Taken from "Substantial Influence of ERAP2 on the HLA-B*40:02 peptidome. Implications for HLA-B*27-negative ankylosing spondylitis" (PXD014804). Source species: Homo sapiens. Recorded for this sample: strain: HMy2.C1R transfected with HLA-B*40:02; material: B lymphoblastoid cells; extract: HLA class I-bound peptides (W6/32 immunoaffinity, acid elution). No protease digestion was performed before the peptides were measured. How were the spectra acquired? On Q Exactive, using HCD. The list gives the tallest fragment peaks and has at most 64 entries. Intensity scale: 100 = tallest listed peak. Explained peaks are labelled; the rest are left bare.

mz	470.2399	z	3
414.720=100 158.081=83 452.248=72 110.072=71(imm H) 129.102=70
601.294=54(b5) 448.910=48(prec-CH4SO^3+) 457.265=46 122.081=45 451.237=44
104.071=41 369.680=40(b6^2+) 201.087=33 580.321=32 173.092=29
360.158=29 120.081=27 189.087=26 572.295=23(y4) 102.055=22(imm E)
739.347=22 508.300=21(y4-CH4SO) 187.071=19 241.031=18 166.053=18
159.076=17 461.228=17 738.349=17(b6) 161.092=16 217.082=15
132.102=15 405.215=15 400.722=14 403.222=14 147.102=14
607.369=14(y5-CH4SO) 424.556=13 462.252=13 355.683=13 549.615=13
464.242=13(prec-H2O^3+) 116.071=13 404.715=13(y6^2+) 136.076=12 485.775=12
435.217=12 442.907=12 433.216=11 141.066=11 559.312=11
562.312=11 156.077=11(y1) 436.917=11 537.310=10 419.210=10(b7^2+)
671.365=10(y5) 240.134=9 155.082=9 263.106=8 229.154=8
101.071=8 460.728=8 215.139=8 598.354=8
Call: REISDHVLRM(ox)H
Certainty: 0.90
Also possible: none in contention
Modified residues: oxidation on M10; Theoretical neutral mass: 1407.7041 Da; Precursor error: -4.4 ppm; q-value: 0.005; Precursor neutral mass: 1407.698 Da; Residues whose order the peaks leave open: R1-D5, L8-M10